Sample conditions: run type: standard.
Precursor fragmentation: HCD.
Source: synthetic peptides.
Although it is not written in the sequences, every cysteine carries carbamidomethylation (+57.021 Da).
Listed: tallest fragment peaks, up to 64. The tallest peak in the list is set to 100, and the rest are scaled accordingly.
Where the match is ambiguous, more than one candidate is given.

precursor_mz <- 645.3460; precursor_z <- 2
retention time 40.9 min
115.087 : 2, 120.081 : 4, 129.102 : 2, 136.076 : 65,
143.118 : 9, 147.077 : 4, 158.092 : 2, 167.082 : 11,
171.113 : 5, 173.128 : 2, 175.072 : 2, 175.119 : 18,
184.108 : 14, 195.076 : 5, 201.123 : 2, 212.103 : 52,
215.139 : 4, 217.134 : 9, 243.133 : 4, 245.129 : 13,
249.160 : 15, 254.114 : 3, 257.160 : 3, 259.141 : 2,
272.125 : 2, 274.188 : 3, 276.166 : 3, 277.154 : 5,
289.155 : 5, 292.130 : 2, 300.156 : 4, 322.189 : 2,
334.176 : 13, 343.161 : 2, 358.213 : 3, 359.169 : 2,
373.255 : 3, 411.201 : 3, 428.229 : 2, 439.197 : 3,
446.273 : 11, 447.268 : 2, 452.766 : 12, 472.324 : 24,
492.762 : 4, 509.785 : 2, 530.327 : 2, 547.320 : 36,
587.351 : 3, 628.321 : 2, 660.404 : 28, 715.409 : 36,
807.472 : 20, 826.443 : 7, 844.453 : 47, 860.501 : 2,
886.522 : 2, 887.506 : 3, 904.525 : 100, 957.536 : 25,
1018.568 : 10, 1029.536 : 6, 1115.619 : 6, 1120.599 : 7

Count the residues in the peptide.
Peptide length = 12 residues.

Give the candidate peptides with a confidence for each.
SSPNPFITGLTR 99%

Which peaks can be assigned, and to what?
ion	m/z
imm. F	120.081
a2	147.077
y1-NH3	158.092
b2	175.072
y1	175.119
b3-H2O	254.114
y2-NH3	259.141
b3	272.125
y2	276.166
y6-NH3++	322.189
internal PFI	358.213
internal NPF	359.169
y4	446.273
y8++	452.766
y9++	509.785
y5	547.320
y6	660.404
y7	807.472
y8-H2O	886.522
y8-NH3	887.506
y8	904.525
y9	1018.568
y10	1115.619
Probable co-eluting peptide: GLYLEAGDVVVR, charge 2, m/z 645.86; its peaks: b2 171.113, y2 274.188, b3 334.176, y3 373.255, y4 472.324, y5 587.351, y7 715.409, y8 844.453, y9 957.536, y10 1120.599